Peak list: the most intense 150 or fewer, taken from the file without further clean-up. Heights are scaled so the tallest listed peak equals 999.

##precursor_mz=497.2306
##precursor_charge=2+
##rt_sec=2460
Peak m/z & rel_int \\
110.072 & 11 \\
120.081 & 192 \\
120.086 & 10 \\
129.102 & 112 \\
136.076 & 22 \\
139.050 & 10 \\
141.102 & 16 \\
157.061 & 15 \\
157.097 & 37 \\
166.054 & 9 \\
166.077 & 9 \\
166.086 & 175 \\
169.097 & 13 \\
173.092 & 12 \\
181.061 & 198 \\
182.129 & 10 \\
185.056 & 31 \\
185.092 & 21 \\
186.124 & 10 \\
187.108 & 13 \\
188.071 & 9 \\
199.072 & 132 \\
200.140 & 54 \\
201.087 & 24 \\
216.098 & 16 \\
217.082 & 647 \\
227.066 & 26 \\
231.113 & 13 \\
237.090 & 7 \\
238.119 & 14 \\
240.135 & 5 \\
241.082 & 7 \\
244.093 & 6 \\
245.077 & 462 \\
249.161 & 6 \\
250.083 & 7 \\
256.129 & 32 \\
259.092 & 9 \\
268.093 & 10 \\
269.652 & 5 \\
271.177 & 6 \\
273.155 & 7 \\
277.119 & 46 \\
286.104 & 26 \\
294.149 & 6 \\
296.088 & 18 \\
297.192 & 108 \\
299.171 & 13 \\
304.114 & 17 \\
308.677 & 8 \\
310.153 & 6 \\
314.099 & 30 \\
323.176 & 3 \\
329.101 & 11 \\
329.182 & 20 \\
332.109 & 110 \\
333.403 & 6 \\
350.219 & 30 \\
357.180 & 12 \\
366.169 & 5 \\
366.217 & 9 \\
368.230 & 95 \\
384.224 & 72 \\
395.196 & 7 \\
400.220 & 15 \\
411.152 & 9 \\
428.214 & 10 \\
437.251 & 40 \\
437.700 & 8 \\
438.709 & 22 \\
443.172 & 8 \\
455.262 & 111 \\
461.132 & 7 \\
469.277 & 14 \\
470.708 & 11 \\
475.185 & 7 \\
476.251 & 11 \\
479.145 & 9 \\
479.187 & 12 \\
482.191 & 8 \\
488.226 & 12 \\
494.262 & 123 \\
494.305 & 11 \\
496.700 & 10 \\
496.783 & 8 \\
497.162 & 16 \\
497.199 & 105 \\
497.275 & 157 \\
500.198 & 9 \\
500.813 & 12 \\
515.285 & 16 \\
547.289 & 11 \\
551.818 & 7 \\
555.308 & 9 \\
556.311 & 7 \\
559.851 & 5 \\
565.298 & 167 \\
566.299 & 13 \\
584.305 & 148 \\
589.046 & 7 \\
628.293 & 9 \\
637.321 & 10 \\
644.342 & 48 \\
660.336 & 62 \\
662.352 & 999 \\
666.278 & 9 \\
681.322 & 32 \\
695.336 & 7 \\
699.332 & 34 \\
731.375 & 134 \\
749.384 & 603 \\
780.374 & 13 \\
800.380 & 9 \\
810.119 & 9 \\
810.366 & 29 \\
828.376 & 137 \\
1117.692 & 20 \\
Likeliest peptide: DESPAKAEF
Reliability: 99%
Modifications: none | Theoretical neutral mass: 992.4451 Da | Bond coverage: 7 of 8 | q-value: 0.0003 | Species: Homo sapiens
Interpreted peaks:
| m/z | ion |
|---|---|
| 166.086 | y1 |
| 366.169 | y3 |
| 494.262 | y4 |
| 565.298 | y5 |
| 662.352 | y6 |
| 749.384 | y7 |
| 245.077 | b2 |
| 332.109 | b3 |
| 500.198 | b5 |
| 628.293 | b6 |
| 699.332 | b7 |
| 828.376 | b8 |
| 277.119 | y2-H2O |
| 476.251 | y4-H2O |
| 547.289 | y5-H2O |
| 644.342 | y6-H2O |
| 731.375 | y7-H2O |
| 227.066 | b2-H2O |
| 314.099 | b3-H2O |
| 411.152 | b4-H2O |
| 482.191 | b5-H2O |
| 681.322 | b7-H2O |
| 810.366 | b8-H2O |
| 217.082 | a2 |
| 304.114 | a3 |
| 800.380 | a8 |
| 488.226 | p-H2O^2 |
| 141.102 | int. PA-CO |
| 157.097 | int. SP-CO |
| 169.097 | int. PA |
| 173.092 | int. AE-CO |
| 185.092 | int. SP |
| 200.140 | int. AK |
| 201.087 | int. AE |
| 238.119 | int. SPA-H2O |
| 256.129 | int. SPA |
| 271.177 | int. AKA |
| 297.192 | int. PAK |
| 329.182 | int. KAE |
| 368.230 | int. PAKA |
| 384.224 | int. SPAK |
| 400.220 | int. AKAE |
| 497.275 | int. PAKAE |
| 120.081 | imm F |
| 566.299 | y5 isotope |

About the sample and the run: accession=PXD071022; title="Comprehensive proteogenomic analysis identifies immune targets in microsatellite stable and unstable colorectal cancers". The biological material was derived from Homo sapiens. Experimental condition: material: primary tumor tissue (large intestine); clinical group: colorectal adenocarcinoma; extract: HLA class I peptides (W6/32 immunoprecipitation). Undigested sample; no protease applied. Instrument = Orbitrap Ascend.